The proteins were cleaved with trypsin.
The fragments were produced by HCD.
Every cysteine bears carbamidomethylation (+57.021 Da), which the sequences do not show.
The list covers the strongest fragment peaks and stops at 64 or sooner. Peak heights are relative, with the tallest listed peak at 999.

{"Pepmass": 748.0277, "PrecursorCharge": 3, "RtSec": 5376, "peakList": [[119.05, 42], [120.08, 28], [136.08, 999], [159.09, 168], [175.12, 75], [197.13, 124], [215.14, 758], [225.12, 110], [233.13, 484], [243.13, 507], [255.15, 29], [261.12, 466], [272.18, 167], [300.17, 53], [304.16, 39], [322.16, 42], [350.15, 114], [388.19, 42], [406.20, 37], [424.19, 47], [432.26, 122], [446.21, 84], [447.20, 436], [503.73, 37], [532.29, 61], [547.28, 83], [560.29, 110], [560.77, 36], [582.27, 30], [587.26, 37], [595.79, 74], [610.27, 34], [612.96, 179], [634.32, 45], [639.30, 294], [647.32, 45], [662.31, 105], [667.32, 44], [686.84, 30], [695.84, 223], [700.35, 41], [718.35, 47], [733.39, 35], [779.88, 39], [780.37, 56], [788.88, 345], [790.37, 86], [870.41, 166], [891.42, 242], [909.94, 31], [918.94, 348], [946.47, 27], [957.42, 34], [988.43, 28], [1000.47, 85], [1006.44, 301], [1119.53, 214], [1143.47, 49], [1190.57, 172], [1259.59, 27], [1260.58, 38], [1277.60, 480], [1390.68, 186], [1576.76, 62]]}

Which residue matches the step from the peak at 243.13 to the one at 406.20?
Observed 163.07, residue mass 163.06, matched to tyrosine (Y).

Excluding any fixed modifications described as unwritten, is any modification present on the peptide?
No.

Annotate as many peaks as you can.
175.12 is y1, 304.16 is y2, 432.26 is y3, 547.28 is y4, 662.31 is y5, 790.37 is y6, 891.42 is y7, 446.21 is y7++, 1006.44 is y8, 503.73 is y8++, 1119.53 is y9, 1190.57 is y10, 595.79 is y10++, 1277.60 is y11, 639.30 is y11++, 1390.68 is y12, 695.84 is y12++, 1576.76 is y13, 788.88 is y13++, 870.41 is y14++, 918.94 is y15++, 612.96 is y15+++, 1000.47 is y16++, 667.32 is y16+++, 243.13 is b2, 406.20 is b3, 988.43 is y8-H2O, 1259.59 is y11-H2O, 686.84 is y12-H2O++, 779.88 is y13-H2O++, 780.37 is y13-NH3++, 909.94 is y15-H2O++, 225.12 is b2-H2O, 388.19 is b3-H2O, 215.14 is a2, 233.13 is internal YP-CO, 261.12 is internal YP, 272.18 is internal WI-CO, 300.17 is internal WI, 322.16 is internal YW-CO, 350.15 is internal YW, 424.19 is internal YPY, 447.20 is internal PYW, 560.29 is internal PYWI, 610.27 is internal YPYW, 647.32 is internal PYWIS, 718.35 is internal PYWISA, 136.08 is immonium Y, 159.09 is immonium W, 1260.58 is y11-H2O isotope

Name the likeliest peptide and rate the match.
1) ELYPYWISALDTQDDKER 99%